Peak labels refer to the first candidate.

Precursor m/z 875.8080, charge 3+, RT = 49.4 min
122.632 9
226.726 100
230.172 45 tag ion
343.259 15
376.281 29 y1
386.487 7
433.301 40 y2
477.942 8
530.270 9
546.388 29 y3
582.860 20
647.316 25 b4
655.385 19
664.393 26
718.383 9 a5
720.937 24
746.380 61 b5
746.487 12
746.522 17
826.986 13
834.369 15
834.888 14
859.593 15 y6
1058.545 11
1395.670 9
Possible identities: {"[+229.1629]-EAGC[+57.0215]VPNTC[+57.0215]TYNAVLSLLGK[+229.1629]": "good, 90%"}
Elemental formula: C108[13C]8H191N27[15N]2O35S2; Intensity explained: 43%; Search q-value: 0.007; Order not fixed by the main ion series: E1-C4, P6-V14, L15-L17

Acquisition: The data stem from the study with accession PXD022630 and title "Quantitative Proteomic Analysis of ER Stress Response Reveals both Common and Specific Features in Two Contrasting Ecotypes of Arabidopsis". The sample under study is from Arabidopsis thaliana. Experimental condition: material: whole seedlings. The proteins had been digested by trypsin. These are HCD spectra acquired on Q Exactive.